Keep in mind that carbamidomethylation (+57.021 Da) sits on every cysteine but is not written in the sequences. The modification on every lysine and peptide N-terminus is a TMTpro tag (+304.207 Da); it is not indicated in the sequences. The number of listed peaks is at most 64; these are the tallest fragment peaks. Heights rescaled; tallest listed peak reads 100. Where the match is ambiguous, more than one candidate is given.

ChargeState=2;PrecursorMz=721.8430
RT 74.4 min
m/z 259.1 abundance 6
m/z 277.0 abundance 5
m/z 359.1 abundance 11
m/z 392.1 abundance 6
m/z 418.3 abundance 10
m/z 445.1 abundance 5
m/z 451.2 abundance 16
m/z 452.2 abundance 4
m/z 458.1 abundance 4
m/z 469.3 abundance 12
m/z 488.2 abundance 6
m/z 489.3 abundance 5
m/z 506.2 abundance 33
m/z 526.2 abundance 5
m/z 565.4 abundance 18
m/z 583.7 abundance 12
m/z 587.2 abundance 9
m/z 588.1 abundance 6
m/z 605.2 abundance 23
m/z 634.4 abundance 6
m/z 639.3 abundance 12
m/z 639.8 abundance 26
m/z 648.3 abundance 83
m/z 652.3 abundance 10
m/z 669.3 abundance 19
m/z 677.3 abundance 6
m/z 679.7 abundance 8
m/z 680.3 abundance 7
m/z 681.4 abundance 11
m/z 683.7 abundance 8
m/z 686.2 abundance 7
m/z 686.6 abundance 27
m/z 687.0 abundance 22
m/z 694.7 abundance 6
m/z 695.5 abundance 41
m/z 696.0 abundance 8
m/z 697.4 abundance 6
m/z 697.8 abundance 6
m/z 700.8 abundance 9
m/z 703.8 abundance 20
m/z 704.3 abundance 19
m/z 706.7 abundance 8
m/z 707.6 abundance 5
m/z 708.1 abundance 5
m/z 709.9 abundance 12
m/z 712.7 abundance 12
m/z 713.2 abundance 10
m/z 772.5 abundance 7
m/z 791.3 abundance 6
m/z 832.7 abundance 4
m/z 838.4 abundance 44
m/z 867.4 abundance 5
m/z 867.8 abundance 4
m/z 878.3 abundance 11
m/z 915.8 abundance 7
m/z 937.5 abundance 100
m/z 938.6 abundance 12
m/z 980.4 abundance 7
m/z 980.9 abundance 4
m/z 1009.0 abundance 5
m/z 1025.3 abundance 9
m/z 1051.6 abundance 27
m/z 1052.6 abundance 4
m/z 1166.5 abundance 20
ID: LM(+15.99)SWVNDEE
Confidence: 99%
PTMs: oxidation on M2
Chemical formula: C56[13C]7H96N12[15N]2O22S
Error: -0.4 ppm
Bonds covered: 7 of 8
Species: Streptomyces formicae
Neutral mass: 1441.671 Da
Order not shown by the fragments: none
Peak annotations:
y2 277.0
y3 392.1
y4 506.2
y5 605.2
y6 791.3
y7 878.3
y8 1025.3
b1 418.3
b2 565.4
b3 652.3
b4 838.4
b5 937.5
b6 1051.6
b7 1166.5
y2-H2O 259.1
y4-H2O 488.2
y5-H2O 587.2
b3-H2O 634.4
prec-H2O++ 712.7
b5 13C 938.6
b6 13C 1052.6

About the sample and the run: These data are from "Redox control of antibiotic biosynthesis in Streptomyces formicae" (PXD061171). Source species: Streptomyces formicae. Experimental condition: material: whole-cell biomass; medium: SFM agar; time: 5 days growth. Protein cleavage by trypsin. The spectra come from Orbitrap Eclipse, and fragmentation was by CID. MS2 resolution: low (0.5 m/z tolerance).